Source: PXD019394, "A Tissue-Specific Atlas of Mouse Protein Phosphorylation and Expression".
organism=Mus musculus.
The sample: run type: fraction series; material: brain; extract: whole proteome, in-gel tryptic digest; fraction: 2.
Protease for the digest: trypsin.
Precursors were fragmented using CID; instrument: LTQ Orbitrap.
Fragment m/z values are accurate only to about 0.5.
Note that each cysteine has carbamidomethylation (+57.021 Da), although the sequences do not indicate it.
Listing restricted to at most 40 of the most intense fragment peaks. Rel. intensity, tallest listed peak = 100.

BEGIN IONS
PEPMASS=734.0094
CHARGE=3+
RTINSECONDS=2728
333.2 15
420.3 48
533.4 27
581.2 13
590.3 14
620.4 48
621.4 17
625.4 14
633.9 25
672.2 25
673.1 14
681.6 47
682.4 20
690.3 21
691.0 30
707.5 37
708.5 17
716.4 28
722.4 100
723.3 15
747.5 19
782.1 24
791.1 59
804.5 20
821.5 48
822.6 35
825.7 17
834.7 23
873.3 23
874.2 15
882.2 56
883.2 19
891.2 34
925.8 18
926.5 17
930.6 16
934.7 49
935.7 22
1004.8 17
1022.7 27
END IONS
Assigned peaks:
333.2 y3 +SAR
420.3 y4 +S
533.4 y5 +I
620.4 y6 +S
707.5 y7 +S
821.5 y8 +N
1022.7 y19++
590.3 b11++
633.9 b12++ +S
690.3 b13++ +L
747.5 b14++ +N
791.1 b15++ +S
834.7 b16++ +S
891.2 b17++ +I
804.5 y8-NH3
681.6 b13-H2O++
782.1 b15-H2O++
882.2 b17-H2O++
934.7 y9 or b18++
621.4 y6 isotope
708.5 y7 isotope
First choice: GVSGDREEN[Deamidated]SFSLNSSISSAR
Match confidence: 0.35
Precursor neutral mass: 2199.006 Da